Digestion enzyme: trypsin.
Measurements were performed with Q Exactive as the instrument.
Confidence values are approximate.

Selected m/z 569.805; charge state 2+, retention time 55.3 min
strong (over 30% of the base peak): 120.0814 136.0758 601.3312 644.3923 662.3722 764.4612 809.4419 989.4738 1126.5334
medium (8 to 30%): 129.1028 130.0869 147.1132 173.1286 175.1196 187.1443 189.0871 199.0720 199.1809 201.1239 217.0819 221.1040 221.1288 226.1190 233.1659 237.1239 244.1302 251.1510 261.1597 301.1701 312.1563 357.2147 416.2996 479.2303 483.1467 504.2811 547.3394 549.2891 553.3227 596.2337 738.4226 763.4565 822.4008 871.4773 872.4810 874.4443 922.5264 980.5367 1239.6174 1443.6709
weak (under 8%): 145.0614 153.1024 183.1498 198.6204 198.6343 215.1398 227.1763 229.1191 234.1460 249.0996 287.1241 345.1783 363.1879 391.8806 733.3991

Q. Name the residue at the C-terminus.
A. Lysine, K.

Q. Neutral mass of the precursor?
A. Neutral mass: 1137.595 Da; formula: (m/z − 1.00728) × 2.

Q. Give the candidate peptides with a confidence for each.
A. DTLFLSVESK
Estimated probability: 99%
Lower-ranked matches: n/a

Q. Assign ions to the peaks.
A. immonium F 120.0814 | y1-H2O 129.1028 | y1-NH3 130.0869 | y1 147.1132 | a2 189.0871 | b2-H2O 199.0720 | b2 217.0819 | y2 234.1460 | b3-H2O 312.1563 | y3-H2O 345.1783 | y3 363.1879 | y5 549.2891 | y6 662.3722 | y7 809.4419 | y8 922.5264

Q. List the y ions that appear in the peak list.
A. y1, y2, y3, y5, y6, y7 and y8.